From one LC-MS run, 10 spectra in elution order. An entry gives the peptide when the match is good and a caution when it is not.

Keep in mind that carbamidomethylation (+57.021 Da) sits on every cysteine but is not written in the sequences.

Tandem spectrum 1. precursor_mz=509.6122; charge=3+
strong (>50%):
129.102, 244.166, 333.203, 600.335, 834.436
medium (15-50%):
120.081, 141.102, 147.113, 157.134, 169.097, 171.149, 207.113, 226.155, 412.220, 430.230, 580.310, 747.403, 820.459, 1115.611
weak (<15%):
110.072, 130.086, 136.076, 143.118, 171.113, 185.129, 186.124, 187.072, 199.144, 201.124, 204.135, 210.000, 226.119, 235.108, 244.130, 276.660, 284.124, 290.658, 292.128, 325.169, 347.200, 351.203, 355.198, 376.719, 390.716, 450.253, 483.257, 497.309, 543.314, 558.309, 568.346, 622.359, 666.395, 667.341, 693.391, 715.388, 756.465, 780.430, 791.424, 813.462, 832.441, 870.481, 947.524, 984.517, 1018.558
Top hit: PADKPAISFGIGEPK
Estimated confidence: 0.99
Other candidates: n/a
Chemical formula: C70H111N17O21; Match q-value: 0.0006; Species: Cupriavidus necator; Stretches of unproven order: G12-E13
Assigned peaks: 120.081 immonium F, 129.102 y1-H2O, 130.086 y1-NH3, 141.102 a2, 143.118 internal-GI-CO, 147.113 y1, 157.134 internal-AI-CO, 169.097 b2, 171.113 internal-GI, 185.129 internal-AI, 187.072 internal-AD, 201.124 internal-IS, 207.113 internal-SF-CO, 226.155 y2-H2O, 235.108 internal-SF, 244.130 internal-DK, 244.166 y2, 284.124 b3, 290.658 b6^2, 292.128 internal-SFG, 347.200 b7^2, 355.198 y3-H2O, 390.716 b8^2, 412.220 b4, 430.230 y4, 543.314 y5, 558.309 y11^2, 580.310 b6, 600.335 y6, 622.359 y12^2, 693.391 b7, 715.388 y14^2, 747.403 y7, 780.430 b8, 834.436 y8, 947.524 y9, 984.517 b10, 1018.558 y10, 1115.611 y11

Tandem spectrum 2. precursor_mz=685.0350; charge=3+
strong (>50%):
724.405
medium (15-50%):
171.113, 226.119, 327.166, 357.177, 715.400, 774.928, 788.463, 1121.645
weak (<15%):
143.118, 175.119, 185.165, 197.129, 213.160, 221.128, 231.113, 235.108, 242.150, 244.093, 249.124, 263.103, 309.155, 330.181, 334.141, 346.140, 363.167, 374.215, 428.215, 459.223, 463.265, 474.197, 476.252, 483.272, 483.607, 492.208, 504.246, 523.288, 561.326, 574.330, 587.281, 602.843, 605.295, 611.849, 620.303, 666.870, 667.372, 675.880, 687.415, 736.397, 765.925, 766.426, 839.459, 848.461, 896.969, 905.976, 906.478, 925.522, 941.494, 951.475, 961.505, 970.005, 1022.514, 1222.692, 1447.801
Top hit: LGADFTPQTPVHTLSIAQR with an M+1 precursor
Estimated confidence: 0.99
Other candidates: n/a
Chemical formula: C91H146N26O28; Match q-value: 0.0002; Stretches of unproven order: P10-V11, S15-I16, A17-Q18
Assigned peaks: 143.118 a2, 171.113 b2, 175.119 y1, 197.129 internal-PV, 221.128 internal-FT-CO, 226.119 internal-PQ, 231.113 internal-FT-H2O, 235.108 internal-DF-CO, 242.150 b3, 244.093 internal-GAD, 249.124 internal-FT, 263.103 internal-DF, 309.155 internal-TPQ-H2O, 327.166 internal-TPQ, 334.141 internal-ADF, 357.177 b4, 374.215 y3, 428.215 internal-TPQT, 463.265 y8^2, 476.252 a5, 504.246 b5, 523.288 internal-PQTPV, 561.326 y10^2, 574.330 y5, 587.281 b6-H2O, 602.843 y11-H2O^2, 605.295 b6, 611.849 y11^2, 666.870 y12-H2O^2, 667.372 y12-H2O^2+i, 675.880 y12^2, 687.415 y6, 715.400 y13-H2O^2, 724.405 y13^2, 765.925 y14-H2O^2, 766.426 y14-H2O^2+i, 774.928 y14^2, 788.463 y7, 839.459 y15-H2O^2, 848.461 y15^2, 896.969 y16-H2O^2, 905.976 y16^2, 906.478 y16^2+i, 925.522 y8, 941.494 y17^2, 970.005 y18^2, 1121.645 y10, 1222.692 y11, 1447.801 y13

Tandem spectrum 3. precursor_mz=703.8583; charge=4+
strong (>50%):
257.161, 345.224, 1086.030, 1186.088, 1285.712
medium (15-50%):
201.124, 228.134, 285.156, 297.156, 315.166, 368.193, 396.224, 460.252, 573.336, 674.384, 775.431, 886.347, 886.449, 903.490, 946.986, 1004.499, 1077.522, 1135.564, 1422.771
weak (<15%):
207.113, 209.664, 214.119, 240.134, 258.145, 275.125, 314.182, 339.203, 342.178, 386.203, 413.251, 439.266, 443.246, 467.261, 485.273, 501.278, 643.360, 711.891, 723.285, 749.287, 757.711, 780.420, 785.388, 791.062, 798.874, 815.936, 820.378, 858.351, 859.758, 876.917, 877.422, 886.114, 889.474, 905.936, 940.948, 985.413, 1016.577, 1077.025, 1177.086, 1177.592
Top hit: GVAGGVTVYDDFAHHPTAIQTTLDGLR with an M+1 precursor
Estimated confidence: 0.99
Other candidates: n/a
Chemical formula: C124H191N35O40; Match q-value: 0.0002; Species: Cupriavidus necator; Stretches of unproven order: G1-A3, P16-A18, G25-R27
Assigned peaks: 201.124 internal-VT, 214.119 internal-GGV, 228.134 b3, 240.134 internal-GVT-H2O, 257.161 a4, 258.145 internal-GVT, 275.125 internal-HH, 285.156 b4, 314.182 a5, 315.166 internal-GGVT, 342.178 b5, 345.224 y3, 443.246 y8-H2O^2, 460.252 y4, 573.336 y5, 643.360 y12^2, 674.384 y6, 711.891 y13^2, 775.431 y7, 780.420 y14^2, 791.062 y21^3, 815.936 y15^2, 889.474 y16^2, 903.490 y8, 946.986 y17^2, 1004.499 y18^2, 1016.577 y9, 1077.025 y19-H2O^2, 1077.522 y19-NH3^2, 1086.030 y19^2, 1135.564 y20^2, 1177.086 y21-H2O^2, 1177.592 y21-H2O^2+i, 1186.088 y21^2, 1285.712 y12, 1422.771 y13

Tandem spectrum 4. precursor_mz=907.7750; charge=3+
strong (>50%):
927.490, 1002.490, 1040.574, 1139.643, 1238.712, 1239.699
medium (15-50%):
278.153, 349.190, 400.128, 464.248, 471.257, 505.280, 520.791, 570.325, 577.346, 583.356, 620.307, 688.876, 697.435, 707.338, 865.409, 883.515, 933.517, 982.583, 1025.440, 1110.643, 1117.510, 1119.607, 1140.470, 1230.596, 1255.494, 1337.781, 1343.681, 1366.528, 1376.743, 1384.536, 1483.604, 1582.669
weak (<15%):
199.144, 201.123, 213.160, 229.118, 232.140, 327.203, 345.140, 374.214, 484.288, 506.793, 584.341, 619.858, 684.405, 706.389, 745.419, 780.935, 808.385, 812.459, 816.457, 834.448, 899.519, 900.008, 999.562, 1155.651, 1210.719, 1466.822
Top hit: RLVDVTQDLVVVEDDCGTSN(+0.98)GVAMK
Estimated confidence: 0.99
Other candidates: n/a
Chemical formula: C112H189N31O43S2; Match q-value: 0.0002; Species: Cupriavidus necator; Stretches of unproven order: R1-D4, G21-V22, M24-K25
Assigned peaks: 199.144 internal-VV, 201.123 internal-VT, 213.160 internal-LV, 229.118 internal-DL, 278.153 y2, 345.140 internal-TQD, 349.190 y3, 464.248 b8^2, 484.288 b4, 505.280 y5, 520.791 b9^2, 570.325 b10^2, 583.356 b5, 619.858 b11^2, 620.307 y6, 684.405 b6, 707.338 y7, 808.385 y8, 812.459 b7, 865.409 y9, 927.490 b8, 1025.440 y10, 1040.574 b9, 1139.643 b10, 1140.470 y11, 1210.719 a11, 1238.712 b11, 1255.494 y12, 1337.781 b12, 1366.528 y13-H2O, 1384.536 y13, 1466.822 b13, 1483.604 y14, 1582.669 y15

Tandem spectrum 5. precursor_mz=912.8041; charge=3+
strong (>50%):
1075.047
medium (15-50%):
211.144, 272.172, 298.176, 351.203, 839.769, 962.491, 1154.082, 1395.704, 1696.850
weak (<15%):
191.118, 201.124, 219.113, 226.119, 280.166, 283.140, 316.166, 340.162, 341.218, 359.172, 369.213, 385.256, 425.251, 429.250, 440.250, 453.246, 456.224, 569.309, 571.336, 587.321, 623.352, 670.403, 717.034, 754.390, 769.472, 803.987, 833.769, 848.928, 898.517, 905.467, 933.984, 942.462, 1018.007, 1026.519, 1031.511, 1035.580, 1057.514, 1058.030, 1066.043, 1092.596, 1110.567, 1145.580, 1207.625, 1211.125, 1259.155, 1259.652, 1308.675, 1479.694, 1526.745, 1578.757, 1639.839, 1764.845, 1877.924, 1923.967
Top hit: AFPISAPQGGIGLMSTDGHEVVWIPR with an M+1 precursor
Estimated confidence: 0.99
Other candidates: n/a
Chemical formula: C124H191N33O35S; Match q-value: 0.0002; Species: Cupriavidus necator; Stretches of unproven order: A1-F2, P25-R26
Assigned peaks: 191.118 a2, 201.124 internal-IS, 211.144 internal-PI, 219.113 b2, 226.119 internal-PQ, 272.172 y2, 280.166 internal-PIS-H2O, 283.140 internal-PQG, 298.176 internal-PIS, 316.166 b3, 340.162 internal-PQGG, 341.218 internal-GIGL, 369.213 internal-PISA, 385.256 y3, 429.250 b4, 453.246 internal-PQGGI, 569.309 b6-H2O, 571.336 y4, 587.321 b6, 670.403 y5, 769.472 y6, 839.769 y24^3, 848.928 y15^2, 898.517 y7, 905.467 y16^2, 933.984 y17^2, 962.491 y18^2, 1018.007 y19-NH3^2, 1026.519 y19^2, 1035.580 y8, 1066.043 y20-H2O^2, 1075.047 y20^2, 1092.596 y9, 1110.567 y21^2, 1154.082 y22^2, 1207.625 y10, 1259.155 y24^2, 1259.652 y24^2+i, 1308.675 y11, 1395.704 y12, 1526.745 y13, 1639.839 y14, 1696.850 y15, 1923.967 y18

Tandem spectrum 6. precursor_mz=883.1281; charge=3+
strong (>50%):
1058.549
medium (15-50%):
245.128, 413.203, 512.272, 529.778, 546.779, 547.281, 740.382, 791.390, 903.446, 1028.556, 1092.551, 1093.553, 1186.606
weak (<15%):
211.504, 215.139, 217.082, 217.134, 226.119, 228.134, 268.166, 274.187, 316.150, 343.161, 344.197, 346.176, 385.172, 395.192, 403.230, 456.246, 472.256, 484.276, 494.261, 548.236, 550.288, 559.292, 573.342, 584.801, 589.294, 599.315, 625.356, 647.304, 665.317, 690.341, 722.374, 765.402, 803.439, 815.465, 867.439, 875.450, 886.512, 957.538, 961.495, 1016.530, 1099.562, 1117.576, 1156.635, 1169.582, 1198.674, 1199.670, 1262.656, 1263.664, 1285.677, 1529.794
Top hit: GGDLLVAEDGSFVEVQAAAEAVLEVR with an M+3 precursor
Estimated confidence: 0.65
Other candidates: another sequence or form, probability 0.35
Assigned peaks: 274.187 y2, 343.161 b4, 403.230 y3, 456.246 b5, 815.465 y7, 886.512 y8, 957.538 y9, 1156.635 y11, 1285.677 y25-NH3^2

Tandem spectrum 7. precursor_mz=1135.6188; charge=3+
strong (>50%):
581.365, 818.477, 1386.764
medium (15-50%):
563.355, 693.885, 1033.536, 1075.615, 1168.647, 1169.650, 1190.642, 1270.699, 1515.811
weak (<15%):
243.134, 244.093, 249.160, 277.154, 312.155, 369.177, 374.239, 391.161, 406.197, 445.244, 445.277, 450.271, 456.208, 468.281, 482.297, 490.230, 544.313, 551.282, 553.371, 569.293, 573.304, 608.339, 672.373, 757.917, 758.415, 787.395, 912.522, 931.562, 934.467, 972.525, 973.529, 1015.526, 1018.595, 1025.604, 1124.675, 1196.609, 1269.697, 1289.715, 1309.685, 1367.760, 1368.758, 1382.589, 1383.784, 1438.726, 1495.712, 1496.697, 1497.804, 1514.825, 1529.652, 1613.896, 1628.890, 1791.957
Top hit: LTGPLVPSFLVN(+0.98)QFVYLEPVDGSLPLYAQVK
Estimated confidence: 0.95
Other candidates: LTGPLVPSFLVNQ(+0.98)FVYLEPVDGSLPLYAQVK, probability 0.05
Chemical formula: C163H250N34O45; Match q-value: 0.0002; Species: Cupriavidus necator; Stretches of unproven order: L1-L5, P7-F9, N12-Q13, P25-L26, Q29-K31
Assigned peaks, assuming the first: 243.134 internal-LE, 244.093 internal-N(+0.98)Q, 249.160 internal-YL-CO, 277.154 internal-YL, 312.155 internal-PVD, 369.177 internal-PVDG, 374.239 y3, 391.161 internal-N(+0.98)QF, 406.197 internal-YLE, 445.244 internal-PSFL, 445.277 y4, 456.208 internal-PVDGS, 482.297 b5, 490.230 internal-VN(+0.98)QF, 544.313 internal-PSFLV, 553.371 a6, 563.355 b6-H2O, 569.293 internal-PVDGSL, 573.304 internal-PLYAQ, 581.365 b6, 608.339 y5, 672.373 internal-PLYAQV, 693.885 y13^2, 818.477 y7, 912.522 b9, 931.562 y8, 1018.595 y9, 1025.604 b10, 1075.615 y10, 1124.675 b11, 1190.642 y11, 1289.715 y12, 1367.760 b13, 1368.758 y13-H2O, 1386.764 y13, 1497.804 b14-NH3, 1514.825 b14, 1515.811 y14, 1613.896 b15, 1628.890 y15, 1791.957 y16

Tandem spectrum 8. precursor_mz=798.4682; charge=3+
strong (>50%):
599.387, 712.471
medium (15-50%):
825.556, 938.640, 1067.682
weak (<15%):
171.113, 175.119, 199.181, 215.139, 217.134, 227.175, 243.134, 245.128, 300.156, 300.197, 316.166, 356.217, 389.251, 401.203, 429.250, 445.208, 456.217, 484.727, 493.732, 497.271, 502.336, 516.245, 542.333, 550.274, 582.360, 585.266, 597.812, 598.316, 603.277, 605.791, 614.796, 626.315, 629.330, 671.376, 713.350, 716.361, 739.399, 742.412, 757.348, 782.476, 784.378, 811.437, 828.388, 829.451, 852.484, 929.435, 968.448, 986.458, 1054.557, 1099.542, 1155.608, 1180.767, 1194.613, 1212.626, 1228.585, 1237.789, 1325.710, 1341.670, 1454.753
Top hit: LLPFAEASPGATGLELLLPLTLR with an M+1 precursor
Estimated confidence: 0.99
Other candidates: n/a
Chemical formula: C112H186N26O31; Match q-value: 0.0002; Stretches of unproven order: P3-A5, P9-A11, T21-L22
Assigned peaks: 171.113 internal-GL, 175.119 y1, 199.181 a2, 215.139 internal-LT, 217.134 internal-PF-CO, 227.175 b2, 243.134 internal-LE, 245.128 internal-PF, 300.156 internal-GLE, 300.197 y5^2, 316.166 internal-PFA, 356.217 internal-LEL, 389.251 y3, 401.203 internal-TGLE, 429.250 internal-LPFA, 445.208 internal-PFAE, 497.271 internal-PGATGL, 502.336 y4, 516.245 internal-PFAEA, 542.333 b5, 582.360 y5-NH3, 599.387 y5, 603.277 internal-PFAEAS, 671.376 b6, 712.471 y6, 742.412 b7, 782.476 y15^2, 811.437 b8-H2O, 825.556 y7, 829.451 b8, 938.640 y8, 1054.557 b11, 1067.682 y9, 1155.608 b12, 1180.767 y10, 1194.613 b13-H2O, 1212.626 b13, 1237.789 y11, 1325.710 b14, 1454.753 b15

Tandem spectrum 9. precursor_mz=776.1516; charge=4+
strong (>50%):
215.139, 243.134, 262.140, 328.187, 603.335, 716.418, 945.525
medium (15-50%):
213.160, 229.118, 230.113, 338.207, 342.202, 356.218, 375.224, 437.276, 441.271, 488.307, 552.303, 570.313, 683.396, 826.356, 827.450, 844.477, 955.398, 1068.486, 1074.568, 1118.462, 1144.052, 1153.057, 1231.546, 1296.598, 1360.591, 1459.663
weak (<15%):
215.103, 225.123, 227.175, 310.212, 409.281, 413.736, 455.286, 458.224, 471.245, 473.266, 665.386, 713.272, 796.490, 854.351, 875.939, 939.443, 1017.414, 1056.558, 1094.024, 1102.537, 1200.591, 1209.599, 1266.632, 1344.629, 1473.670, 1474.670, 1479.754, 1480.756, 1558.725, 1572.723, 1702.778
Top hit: EILVDILTDTEEHIEYLETQLDLIDK with an M+1 precursor
Estimated confidence: 0.99
Other candidates: n/a
Chemical formula: C138H222N30O50; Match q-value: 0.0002; Species: Cupriavidus necator; Stretches of unproven order: E1-I2, D9-I14, Y16-L17, D25-K26
Assigned peaks: 213.160 internal-LV, 215.103 internal-VD, 215.139 a2, 225.123 b2-H2O, 227.175 internal-IL, 229.118 internal-DI, 230.113 internal-TQ, 243.134 b2, 262.140 y2, 328.187 internal-LVD, 338.207 b3-H2O, 342.202 internal-DIL, 356.218 b3, 375.224 y3, 413.736 y7-H2O^2, 437.276 b4-H2O, 441.271 internal-ILVD, 455.286 b4, 458.224 internal-TQLD, 473.266 y8^2, 488.307 y4, 552.303 b5-H2O, 570.313 b5, 603.335 y5, 665.386 b6-H2O, 683.396 b6, 716.418 y6, 827.450 y7-NH3, 844.477 y7, 875.939 b15^2, 945.525 y8, 1056.558 y9-H2O, 1074.568 y9, 1094.024 y18-NH3^2, 1102.537 y18^2, 1144.052 y19-H2O^2, 1153.057 y19^2, 1200.591 y20-H2O^2, 1209.599 y20^2, 1479.754 y12, 1480.756 y12+i

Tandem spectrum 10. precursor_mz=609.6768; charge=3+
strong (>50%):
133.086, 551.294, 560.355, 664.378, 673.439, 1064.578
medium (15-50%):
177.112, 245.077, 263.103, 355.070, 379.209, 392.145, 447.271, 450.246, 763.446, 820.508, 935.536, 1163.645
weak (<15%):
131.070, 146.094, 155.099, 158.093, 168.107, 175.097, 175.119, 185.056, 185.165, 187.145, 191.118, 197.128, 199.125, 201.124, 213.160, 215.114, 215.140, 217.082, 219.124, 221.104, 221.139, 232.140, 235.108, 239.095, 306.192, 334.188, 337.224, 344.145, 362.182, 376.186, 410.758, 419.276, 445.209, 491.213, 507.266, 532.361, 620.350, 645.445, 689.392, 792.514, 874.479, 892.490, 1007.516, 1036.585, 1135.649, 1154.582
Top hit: (+26.02)-HGILLIFDEVITAFGR
Estimated confidence: 0.75
Other candidates: another sequence or form, probability 0.25
Assigned peaks: 158.093 y1-NH3, 175.119 y1, 185.165 internal-VI-CO, 187.145 internal-IT-CO, 197.128 internal-IT-H2O, 213.160 internal-VI, 215.114 y2-NH3, 215.140 internal-IT, 217.082 internal-DE-CO, 221.104 b2, 232.140 y2, 235.108 internal-FD-CO, 245.077 internal-DE, 263.103 internal-FD, 306.192 a3, 334.188 b3, 337.224 b6^2, 344.145 internal-DEV, 362.182 y3-NH3, 376.186 internal-IFD, 379.209 y3, 392.145 internal-FDE, 410.758 b7^2, 419.276 a4, 447.271 b4, 450.246 y4, 491.213 internal-FDEV, 532.361 a5, 551.294 y5, 560.355 b5, 645.445 a6, 664.378 y6, 673.439 b6, 689.392 b12^2, 763.446 y7, 792.514 a7, 820.508 b7, 874.479 y8-H2O, 892.490 y8, 935.536 b8, 1007.516 y9, 1036.585 a9, 1064.578 b9, 1135.649 a10, 1154.582 y10, 1163.645 b10

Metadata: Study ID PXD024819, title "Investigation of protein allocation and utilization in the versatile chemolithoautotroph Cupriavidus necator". Derived from Cupriavidus necator H16. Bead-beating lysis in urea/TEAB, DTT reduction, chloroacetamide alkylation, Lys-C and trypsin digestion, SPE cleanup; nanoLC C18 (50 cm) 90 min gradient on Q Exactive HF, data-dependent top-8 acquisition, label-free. Experimental condition: strain: H16 (DSM 428); genome: GCA_000009285.2; material: whole cells; setting: chemostat steady state; medium: minimal medium, ammonium limitation (fructose carbon source); dilution rate: 0.25 per hour. The peptides result from digestion with trypsin. Fragment spectra were generated by HCD and measured on Q Exactive HF.